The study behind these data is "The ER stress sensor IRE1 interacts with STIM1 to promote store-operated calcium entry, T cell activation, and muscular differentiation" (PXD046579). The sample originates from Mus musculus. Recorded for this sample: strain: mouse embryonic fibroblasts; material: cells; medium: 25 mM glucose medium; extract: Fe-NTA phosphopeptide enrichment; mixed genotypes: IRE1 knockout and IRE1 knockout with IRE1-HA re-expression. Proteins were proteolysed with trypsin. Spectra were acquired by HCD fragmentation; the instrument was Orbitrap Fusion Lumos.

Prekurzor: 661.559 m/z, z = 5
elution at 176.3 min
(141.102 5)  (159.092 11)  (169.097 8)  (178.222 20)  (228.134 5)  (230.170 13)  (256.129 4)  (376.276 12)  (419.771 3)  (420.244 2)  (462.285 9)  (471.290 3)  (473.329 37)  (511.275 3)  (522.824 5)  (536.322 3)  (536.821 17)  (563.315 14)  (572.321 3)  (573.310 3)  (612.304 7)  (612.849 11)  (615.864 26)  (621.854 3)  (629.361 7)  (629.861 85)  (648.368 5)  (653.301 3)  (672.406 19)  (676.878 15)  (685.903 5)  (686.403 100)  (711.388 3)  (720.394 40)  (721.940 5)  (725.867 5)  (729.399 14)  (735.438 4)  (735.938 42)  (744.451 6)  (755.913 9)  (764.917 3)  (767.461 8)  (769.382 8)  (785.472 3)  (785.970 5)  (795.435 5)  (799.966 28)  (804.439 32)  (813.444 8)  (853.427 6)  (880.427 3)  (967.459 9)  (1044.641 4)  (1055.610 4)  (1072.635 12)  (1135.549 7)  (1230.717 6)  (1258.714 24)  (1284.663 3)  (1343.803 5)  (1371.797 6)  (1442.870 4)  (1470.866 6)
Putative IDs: {"(+229.16)-LIRPEYAWIVQPASGAVSDRPGAS(+79.97)PK(+229.16)": "90%", "(+229.16)-LIRPEYAWIVQPASGAVS(+79.97)DRPGASPK(+229.16)": "10%"}
The site of the modification is ambiguous.
Molecular formula: C141[13C]8H238N37[15N]2O43P | Matched intensity: 77% | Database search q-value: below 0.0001 | Observed mass: 3302.759 Da | Residues whose order the peaks leave open: L1-E5, Y6-A7, P12-A13, G15-V17, S18-D19, R20-S24
Annotated peaks under the best match:
141.10 internal PA-CO
159.09 imm(W)
169.10 internal PA
228.13 internal VQ
230.17 whole tag
256.13 internal PAS
376.28 y1
419.77 b5++
462.29 y7-H3PO4++
473.33 y2
511.28 y7++
536.82 b7++
563.32 y9-H3PO4++
612.30 y9++
612.85 y10-H3PO4++
629.86 b8++
648.37 y11-H3PO4++
676.88 y12-H3PO4++
686.40 b9++
720.39 y13-H3PO4++
725.87 y12++
735.94 b10++
755.91 y14-H3PO4++
767.46 y6-H3PO4
769.38 y13++
799.97 b11++
804.44 y15-H3PO4++
853.43 y15++
1044.64 a7
1055.61 b7-NH3
1072.64 b7
1230.72 a8
1258.71 b8
1343.80 a9
1371.80 b9
1442.87 a10
1470.87 b10